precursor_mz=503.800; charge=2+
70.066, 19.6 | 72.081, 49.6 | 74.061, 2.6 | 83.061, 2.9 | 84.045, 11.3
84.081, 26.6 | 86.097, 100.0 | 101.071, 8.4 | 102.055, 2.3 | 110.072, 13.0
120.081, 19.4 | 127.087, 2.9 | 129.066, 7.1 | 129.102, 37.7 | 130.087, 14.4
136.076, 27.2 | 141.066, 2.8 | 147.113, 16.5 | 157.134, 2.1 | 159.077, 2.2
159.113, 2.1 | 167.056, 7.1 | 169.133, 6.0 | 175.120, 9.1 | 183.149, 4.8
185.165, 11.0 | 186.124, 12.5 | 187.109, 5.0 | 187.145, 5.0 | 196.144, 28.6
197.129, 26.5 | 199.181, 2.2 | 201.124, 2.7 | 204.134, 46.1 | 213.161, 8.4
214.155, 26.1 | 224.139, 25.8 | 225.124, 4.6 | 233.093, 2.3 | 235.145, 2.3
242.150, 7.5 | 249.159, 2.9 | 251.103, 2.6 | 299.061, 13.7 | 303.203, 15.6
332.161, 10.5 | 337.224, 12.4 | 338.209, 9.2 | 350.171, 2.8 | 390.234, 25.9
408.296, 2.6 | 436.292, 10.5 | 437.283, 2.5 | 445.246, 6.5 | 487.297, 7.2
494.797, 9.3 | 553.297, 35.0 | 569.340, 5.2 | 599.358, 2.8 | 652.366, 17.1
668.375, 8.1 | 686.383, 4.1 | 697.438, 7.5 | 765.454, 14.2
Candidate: QLLVYSVGK 99%
Intensity explained: 73%
Measured neutral mass: 1005.585 Da
Annotation: 72.08 = Imm-V, 84.05 = Imm-Q-NH3, 84.08 = Imm-K-NH3, 86.10 = Imm-L/I, 101.07 = a(1), 129.10 = y(1)-H2O, 130.09 = y(1)-NH3, 136.08 = Imm-Y, 147.11 = y(1), 185.17 = internal LV-CO, 186.12 = y(2)-H2O, 187.11 = y(2)-NH3, 204.13 = y(2), 213.16 = internal LV, 214.16 = a(2), 224.14 = b(2)-H2O, 225.12 = b(2)-NH3, 233.09 = internal YS-H2O, 242.15 = b(2), 251.10 = internal YS, 303.20 = y(3), 332.16 = internal VYS-H2O, 337.22 = b(3)-H2O, 338.21 = b(3)-NH3, 350.17 = internal VYS, 390.23 = y(4), 436.29 = b(4)-H2O, 494.80 = p-H2O 2+, 553.30 = y(5), 599.36 = b(5)-H2O, 652.37 = y(6), 686.38 = b(6)-H2O, 765.45 = y(7)

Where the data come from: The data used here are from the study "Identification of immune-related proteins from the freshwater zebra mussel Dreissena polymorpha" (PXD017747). The sample is from Dreissena polymorpha. Proteolytic enzyme: trypsin. Instrument used: Q Exactive HF.